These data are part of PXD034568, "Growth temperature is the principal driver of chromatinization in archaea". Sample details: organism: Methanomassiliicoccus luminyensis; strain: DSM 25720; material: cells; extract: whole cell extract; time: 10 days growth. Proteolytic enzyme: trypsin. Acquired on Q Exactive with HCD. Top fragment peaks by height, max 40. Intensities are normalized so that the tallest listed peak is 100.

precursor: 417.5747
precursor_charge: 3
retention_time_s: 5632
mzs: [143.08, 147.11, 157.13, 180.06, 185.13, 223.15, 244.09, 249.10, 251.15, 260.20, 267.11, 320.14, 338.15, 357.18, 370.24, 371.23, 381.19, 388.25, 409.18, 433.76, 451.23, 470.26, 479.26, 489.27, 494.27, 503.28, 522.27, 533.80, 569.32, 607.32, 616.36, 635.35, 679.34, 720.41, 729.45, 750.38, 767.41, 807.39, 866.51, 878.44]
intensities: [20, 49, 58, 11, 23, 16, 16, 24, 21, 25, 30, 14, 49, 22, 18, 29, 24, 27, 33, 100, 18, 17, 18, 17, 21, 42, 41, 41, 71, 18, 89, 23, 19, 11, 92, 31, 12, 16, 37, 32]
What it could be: {"LAAEHLLDQLK": "99%"}
PTMs: none
Calculated mass: 1249.7030 Da
Mass error: -0.6 ppm
Intensity explained: 86%
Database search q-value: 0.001
Measured neutral mass: 1249.702 Da
Peak annotations: 143.08 internal AA, 147.11 y1+, 157.13 a2+, 185.13 b2+, 223.15 internal HL-CO, 244.09 internal DQ, 249.10 internal EH-H2O, 251.15 internal HL, 260.20 y2+, 267.11 internal EH, 320.14 internal AEH-H2O, 338.15 internal AEH, 357.18 internal LDQ, 370.24 y3-H2O+, 371.23 y3-NH3+, 388.25 y3+, 409.18 internal AAEH, 433.76 y7++, 451.23 internal AEHL, 470.26 internal LLDQ, 479.26 internal HLLD, 489.27 y8-H2O++, 494.27 a5+, 503.28 y4+, 522.27 b5+, 533.80 y9++, 569.32 y10++, 616.36 y5+, 635.35 b6+, 729.45 y6+, 866.51 y7+